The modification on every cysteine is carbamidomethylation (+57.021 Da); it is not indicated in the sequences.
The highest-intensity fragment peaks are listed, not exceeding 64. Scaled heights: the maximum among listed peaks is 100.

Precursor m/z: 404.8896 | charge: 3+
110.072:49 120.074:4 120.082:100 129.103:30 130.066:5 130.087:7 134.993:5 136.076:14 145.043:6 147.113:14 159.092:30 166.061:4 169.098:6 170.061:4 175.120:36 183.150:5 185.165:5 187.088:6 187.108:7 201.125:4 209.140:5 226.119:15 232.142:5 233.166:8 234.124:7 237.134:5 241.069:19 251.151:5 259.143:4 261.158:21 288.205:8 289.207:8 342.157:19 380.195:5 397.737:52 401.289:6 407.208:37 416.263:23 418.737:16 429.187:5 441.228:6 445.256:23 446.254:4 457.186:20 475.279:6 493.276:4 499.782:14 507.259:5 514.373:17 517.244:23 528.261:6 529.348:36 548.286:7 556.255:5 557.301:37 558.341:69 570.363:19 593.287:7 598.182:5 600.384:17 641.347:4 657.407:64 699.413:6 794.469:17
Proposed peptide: VDGFHVINVGR, firm, 99%
Mods: none; Theoretical neutral mass: 1211.6411 Da; Precursor error: +4.8 ppm; Bond coverage: 8 of 10; From protein: Bifunctional methylenetetrahydrofolate dehydrogenase/cyclohydrolase, mitochondrial (MTHFD2, P13995); Residues: 154-164
Ions assigned: [(110.072, "immonium H"), (120.082, "immonium F"), (175.120, "y1"), (187.108, "a2"), (209.140, "int. HV-CO"), (232.142, "y2"), (237.134, "int. HV"), (342.157, "int. GFH"), (397.737, "y7++"), (441.228, "int. GFHV"), (445.256, "y4"), (457.186, "int. DGFH"), (499.782, "y9++"), (528.261, "a5"), (548.286, "y10-H2O++"), (556.255, "b5"), (557.301, "y10++"), (558.341, "y5"), (657.407, "y6"), (794.469, "y7")]

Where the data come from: This sample is of Homo sapiens origin. Fragmentation = HCD.